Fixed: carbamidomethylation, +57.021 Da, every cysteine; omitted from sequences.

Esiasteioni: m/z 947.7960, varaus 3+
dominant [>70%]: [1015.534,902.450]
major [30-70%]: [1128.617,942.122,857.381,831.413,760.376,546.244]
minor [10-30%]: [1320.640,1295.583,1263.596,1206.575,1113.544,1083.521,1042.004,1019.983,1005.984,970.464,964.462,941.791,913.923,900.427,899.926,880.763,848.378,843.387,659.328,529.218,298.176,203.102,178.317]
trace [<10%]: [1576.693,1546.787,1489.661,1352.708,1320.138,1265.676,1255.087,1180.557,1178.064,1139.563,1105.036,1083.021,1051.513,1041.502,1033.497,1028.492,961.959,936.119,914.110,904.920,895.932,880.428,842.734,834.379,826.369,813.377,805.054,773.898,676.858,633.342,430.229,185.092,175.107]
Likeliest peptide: TTLNGEGLQHEDGHSHILAATIPNCR
Match probability: 50%
Not ruled out: TTLNGEGLQHEDGHSHLLAATIPNCR, 50%
Ion assignments for the leading candidate: 546.24 = y4, 659.33 = y5 +I, 760.38 = y6 +T, 831.41 = y7 +A, 902.45 = y8 +A, 1015.53 = y9 +L, 1128.62 = y10 +I, 1265.68 = y11 +H, 633.34 = y11^2+, 1352.71 = y12 +S, 676.86 = y12^2+, 1546.79 = y14 +GH, 773.90 = y14^2+, 895.93 = y16^2+ +ED, 964.46 = y17^2+ +H, 1028.49 = y18^2+ +Q, 1113.54 = y20^2+ +GL, 1178.06 = y21^2+ +E, 1206.58 = y22^2+ +G, 1263.60 = y23^2+ +N, 842.73 = y23^3+, 1320.14 = y24^2+ +L, 880.43 = y24^3+, 914.11 = y25^3+ +T, 203.10 = b2 +TT, 430.23 = b4 +LN, 1051.51 = b10, 1180.56 = b11 +E, 1295.58 = b12 +D, 1489.66 = b14 +GH, 1576.69 = b15 +S, 857.38 = b16^2+ +H, 913.92 = b17^2+ +I, 970.46 = b18^2+ +L, 1005.98 = b19^2+ +A, 1041.50 = b20^2+ +A, 529.22 = y4-NH3, 1019.98 = y18-NH3^2+, 1105.04 = y20-NH3^2+, 1255.09 = y23-NH3^2+, 185.09 = b2-H2O, 298.18 = b3-H2O, 1033.50 = b10-H2O, 848.38 = b16-H2O^2+, 904.92 = b17-H2O^2+, 961.96 = b18-NH3^2+, 1083.02 = b21-H2O^2+, 1083.52 = b21-NH3^2+, 1139.56 = b22-H2O^2+, 175.11 = a2, 941.79 = p-H2O^3+, 942.12 = p-NH3^3+, 880.76 = y24^3+ isotope, 1042.00 = b20^2+ isotope, 1320.64 = y24^2+ isotope

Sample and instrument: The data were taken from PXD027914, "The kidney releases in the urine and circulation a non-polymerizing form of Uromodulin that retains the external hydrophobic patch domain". The sample: organism: Homo sapiens; method: Orbitrap Fusion Lumos, trypsin digest, EThcD. For digestion, trypsin was used. The experiment used HCD for fragmentation.